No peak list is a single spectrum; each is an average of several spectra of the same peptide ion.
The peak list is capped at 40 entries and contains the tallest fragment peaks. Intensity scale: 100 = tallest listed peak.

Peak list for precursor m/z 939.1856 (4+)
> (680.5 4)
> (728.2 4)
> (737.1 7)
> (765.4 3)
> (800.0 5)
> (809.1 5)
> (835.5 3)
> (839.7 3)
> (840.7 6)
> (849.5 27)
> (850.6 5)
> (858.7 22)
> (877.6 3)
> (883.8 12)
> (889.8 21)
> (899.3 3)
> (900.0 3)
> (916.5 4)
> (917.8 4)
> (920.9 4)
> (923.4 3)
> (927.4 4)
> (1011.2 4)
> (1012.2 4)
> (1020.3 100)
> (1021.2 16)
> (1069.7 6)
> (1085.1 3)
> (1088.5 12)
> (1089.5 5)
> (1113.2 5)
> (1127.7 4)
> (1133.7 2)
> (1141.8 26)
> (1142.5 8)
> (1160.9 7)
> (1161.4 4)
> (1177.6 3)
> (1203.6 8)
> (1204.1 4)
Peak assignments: {"1020.3": "y(18)++", "849.5": "b(16)-H2O++", "1141.8": "y(21)++", "858.7": "b(16)++", "889.8": "y(25)+++", "1088.5": "b(9)", "1069.7": "y(19)++", "1113.2": "y(20)++", "1089.5": "b(9) 13C", "916.5": "y(8)"}
Match: AVEFHEDLFPDTAGSVPASDAHTWWAGDNQQVQK
Certainty: very likely
Alternatives: none
PTMs: none | Bonds covered: 6 of 33 | Source protein: Coronin-7 (Coro7, O35828) | Protein positions: 349-382 | Protein's organism: Rattus norvegicus

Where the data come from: Taxon: Rattus norvegicus. Method used for fragmentation: CID. Low-resolution MS/MS; allow 0.5 m/z on fragment masses.